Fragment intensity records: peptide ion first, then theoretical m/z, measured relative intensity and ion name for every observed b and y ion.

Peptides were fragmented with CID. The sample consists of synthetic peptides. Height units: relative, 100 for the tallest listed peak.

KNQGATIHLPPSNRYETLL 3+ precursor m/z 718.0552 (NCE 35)
(243.145,1)[b2] (245.186,1)[y2] (346.234,1)[y3] (357.201,1)[b7^2+] (371.204,1)[b3] (425.730,29)[b8^2+]
(428.225,1)[b4] (475.276,1)[y4] (482.272,36)[b9^2+] (498.261,1)[y8^2+] (499.262,1)[b5] (530.799,5)[b10^2+]
(546.788,2)[y9^2+] (579.325,1)[b11^2+] (595.314,100)[y10^2+] (600.310,1)[b6] (622.841,1)[b12^2+] (638.340,1)[y5]
(651.856,16)[y11^2+] (713.394,1)[b7] (720.386,1)[y12^2+] (757.913,1)[b14^2+] (776.928,1)[y13^2+] (794.441,1)[y6]
(827.452,1)[y14^2+] (839.445,2)[b15^2+] (850.453,12)[b8] (891.481,5)[y16^2+] (903.966,3)[b16^2+] (908.484,1)[y7]
(954.490,5)[b17^2+] (955.510,4)[y17^2+] (963.537,60)[b9] (995.516,2)[y8] (1011.032,6)[b18^2+] (1012.532,40)[y18^2+]
(1060.590,1)[b10] (1092.568,10)[y9] (1157.643,1)[b11] (1189.621,44)[y10] (1302.705,3)[y11] (1439.764,1)[y12]
(1552.848,1)[y13] (1653.896,1)[y14]

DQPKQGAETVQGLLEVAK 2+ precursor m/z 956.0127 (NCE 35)
(317.218,2)[y3] (341.146,1)[b3] (446.261,3)[y4] (469.241,1)[b4] (478.228,1)[b9^2+] (529.316,1)[y10^2+]
(559.345,4)[y5] (597.299,5)[b5] (620.302,1)[b12^2+] (629.356,1)[y12^2+] (654.321,1)[b6] (657.867,1)[y13^2+]
(672.429,1)[y6] (676.844,1)[b13^2+] (721.896,2)[y14^2+] (725.358,2)[b7] (729.451,8)[y7] (733.386,1)[b14^2+]
(785.944,5)[y15^2+] (797.907,3)[b15^2+] (834.470,100)[y16^2+] (847.441,2)[b16^2+] (854.400,2)[b8] (857.509,6)[y8]
(882.960,4)[b17^2+] (898.499,19)[y17^2+] (956.578,1)[y9] (1054.516,2)[b10] (1057.625,8)[y10] (1182.575,2)[b11]
(1186.668,7)[y11] (1239.596,1)[b12] (1257.705,4)[y12] (1314.726,23)[y13] (1352.680,3)[b13] (1442.785,9)[y14]
(1465.765,2)[b14] (1570.880,1)[y15] (1594.807,2)[b15] (1667.933,2)[y16] (1693.875,2)[b16] (1764.913,1)[b17]

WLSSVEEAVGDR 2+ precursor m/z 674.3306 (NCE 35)
(290.146,3)[y2] (300.171,18)[b2] (323.661,1)[y6^2+] (347.167,23)[y3] (387.203,7)[b3] (388.183,2)[y7^2+]
(446.236,13)[y4] (474.235,1)[b4] (481.233,1)[y9^2+] (517.273,12)[y5] (524.749,1)[y10^2+] (573.303,10)[b5]
(581.291,1)[y11^2+] (646.315,14)[y6] (702.346,3)[b6] (775.358,50)[y7] (831.388,2)[b7] (874.427,11)[y8]
(902.425,4)[b8] (961.458,17)[y9] (1001.494,10)[b9] (1048.491,100)[y10] (1058.515,2)[b10] (1161.575,3)[y11]
(1173.542,2)[b11]

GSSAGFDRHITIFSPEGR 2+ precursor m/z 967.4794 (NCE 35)
(360.151,5)[b5] (361.183,6)[y3] (458.207,35)[b9^2+] (458.236,35)[y4] (507.220,6)[b6] (510.280,13)[y9^2+]
(514.749,3)[b10^2+] (545.268,42)[y5] (565.273,9)[b11^2+] (621.815,14)[b12^2+] (622.247,23)[b7] (692.336,69)[y6]
(695.349,17)[b13^2+] (714.373,15)[y12^2+] (738.865,30)[b14^2+] (778.348,66)[b8] (787.392,19)[b15^2+] (805.420,66)[y7]
(816.418,10)[y14^2+] (851.913,23)[b16^2+] (851.937,23)[y15^2+] (880.424,21)[b17^2+] (906.468,89)[y8] (915.407,45)[b9]
(938.969,28)[y17^2+] (1019.552,33)[y9] (1028.491,35)[b10] (1129.538,9)[b11] (1156.611,100)[y10] (1242.623,28)[b12]
(1312.712,6)[y11] (1389.691,20)[b13] (1427.739,4)[y12] (1476.723,14)[b14] (1573.776,6)[b15] (1574.807,2)[y13]
(1631.829,1)[y14] (1702.818,15)[b16] (1702.866,15)[y15] (1789.898,4)[y16]